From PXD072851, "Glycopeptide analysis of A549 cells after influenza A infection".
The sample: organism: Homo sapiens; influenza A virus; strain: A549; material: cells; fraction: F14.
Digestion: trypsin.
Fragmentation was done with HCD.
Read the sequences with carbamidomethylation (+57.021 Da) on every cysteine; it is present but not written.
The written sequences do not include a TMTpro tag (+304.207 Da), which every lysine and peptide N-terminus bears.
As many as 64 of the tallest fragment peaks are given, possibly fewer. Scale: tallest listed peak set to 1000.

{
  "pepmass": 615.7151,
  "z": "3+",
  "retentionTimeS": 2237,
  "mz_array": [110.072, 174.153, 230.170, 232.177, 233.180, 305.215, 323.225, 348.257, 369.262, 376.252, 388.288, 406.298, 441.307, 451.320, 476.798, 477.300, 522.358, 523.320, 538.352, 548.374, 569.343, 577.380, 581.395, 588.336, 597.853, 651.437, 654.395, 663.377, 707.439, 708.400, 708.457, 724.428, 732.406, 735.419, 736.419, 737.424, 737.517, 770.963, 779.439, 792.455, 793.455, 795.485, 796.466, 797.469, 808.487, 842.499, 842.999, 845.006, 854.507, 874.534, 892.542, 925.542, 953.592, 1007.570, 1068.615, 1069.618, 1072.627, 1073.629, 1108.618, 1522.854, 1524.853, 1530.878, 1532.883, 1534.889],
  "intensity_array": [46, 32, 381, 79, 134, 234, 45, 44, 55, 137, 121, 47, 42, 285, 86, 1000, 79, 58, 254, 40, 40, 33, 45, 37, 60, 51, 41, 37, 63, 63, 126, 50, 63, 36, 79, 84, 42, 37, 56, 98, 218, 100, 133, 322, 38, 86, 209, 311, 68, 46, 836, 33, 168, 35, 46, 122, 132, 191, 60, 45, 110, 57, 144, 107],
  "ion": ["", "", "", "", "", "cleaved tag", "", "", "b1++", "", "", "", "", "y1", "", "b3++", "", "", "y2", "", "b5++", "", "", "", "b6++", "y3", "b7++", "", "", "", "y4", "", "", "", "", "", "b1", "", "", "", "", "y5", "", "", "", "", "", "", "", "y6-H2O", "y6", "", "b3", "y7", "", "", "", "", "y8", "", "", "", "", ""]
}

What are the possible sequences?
{"KTDPSGLSK": "firm"}

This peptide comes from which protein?
CD166 antigen (ALCAM, Q13740, Homo sapiens), residues 423 to 431.

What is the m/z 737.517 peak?
Peak m/z 737.517 -> b1: the first residue (K), charge 1+.